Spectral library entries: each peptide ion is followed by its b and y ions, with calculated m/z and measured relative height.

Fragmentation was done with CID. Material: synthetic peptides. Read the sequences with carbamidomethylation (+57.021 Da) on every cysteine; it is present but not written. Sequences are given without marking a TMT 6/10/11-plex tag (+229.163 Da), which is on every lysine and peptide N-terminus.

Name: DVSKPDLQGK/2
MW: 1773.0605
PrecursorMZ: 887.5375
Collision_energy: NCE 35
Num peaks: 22
345.197 7 b1
376.276 15 y1
433.297 13 y2
444.266 6 b2
531.298 5 b3
550.821 10 b6²⁺
561.356 8 y3
622.392 5 y7²⁺
665.908 9 y8²⁺
671.393 5 b8²⁺
674.440 95 y4
699.903 5 b9²⁺
715.443 100 y9²⁺
789.467 4 y5
888.555 2 b4
1100.635 66 b6
1213.719 3 b7
1243.777 5 y7
1330.809 7 y8
1341.778 7 b8
1398.799 5 b9
1429.878 7 y9

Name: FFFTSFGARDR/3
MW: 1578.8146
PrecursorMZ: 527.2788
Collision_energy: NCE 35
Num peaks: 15
175.119 13 y1
287.656 3 y5²⁺
290.146 2 y2
361.191 4 y6²⁺
377.239 13 b1
404.707 3 y7²⁺
455.230 2 y8²⁺
517.284 3 y4
574.306 2 y5
602.299 5 y10²⁺
645.845 6 b9²⁺
671.375 13 b3
703.359 100 b10²⁺
772.423 7 b4
859.455 8 b5

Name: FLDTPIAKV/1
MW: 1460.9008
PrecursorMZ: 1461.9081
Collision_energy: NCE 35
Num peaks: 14
475.344 7 y2
490.323 4 b2
546.381 13 y3
605.350 38 b3
659.465 2 y4
706.397 17 b4
756.518 38 y5
803.450 4 b5
857.566 84 y6
916.534 19 b6
972.593 10 y7
987.571 24 b7
1085.677 16 y8
1344.829 100 b8

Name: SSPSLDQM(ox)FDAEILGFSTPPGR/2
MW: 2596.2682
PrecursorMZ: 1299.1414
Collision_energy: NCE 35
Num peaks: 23
404.234 11 b2
426.246 16 y4
588.319 5 b4
614.326 16 y6
701.403 11 b5
761.394 11 y7
816.430 100 b6
818.416 32 y8
931.500 21 y9
944.489 11 b7
1044.584 21 y10
1173.626 5 y11
1238.592 5 b9
1244.663 95 y12
1353.619 26 b10
1359.690 11 y13
1424.656 5 b11
1506.759 5 y14
1553.699 5 b12
1666.783 5 b13
1779.867 5 b14
1781.853 16 y16
1983.957 5 b16

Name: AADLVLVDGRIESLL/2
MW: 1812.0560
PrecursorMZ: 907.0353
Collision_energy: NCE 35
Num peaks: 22
301.207 4 b1
372.244 3 b2
487.271 39 b3
600.355 17 b4
620.367 4 b10²⁺
663.903 1 y12²⁺
676.909 2 b11²⁺
699.424 29 b5
730.446 1 y6
741.430 17 b12²⁺
784.946 10 b13²⁺
787.467 100 y7
812.508 32 b6
841.488 22 b14²⁺
911.576 7 b7
1001.563 10 y9
1026.603 55 b8
1114.647 14 y10
1213.715 8 y11
1326.799 26 y12
1441.826 3 y13
1512.863 3 y14

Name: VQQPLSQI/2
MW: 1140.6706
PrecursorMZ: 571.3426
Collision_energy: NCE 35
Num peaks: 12
260.160 1 y2
329.239 24 b1
347.193 11 y3
457.297 28 b2
460.277 7 y4
557.329 100 y5
585.356 27 b3
685.388 17 y6
795.493 22 b5
813.446 20 y7
882.525 12 b6
1010.583 2 b7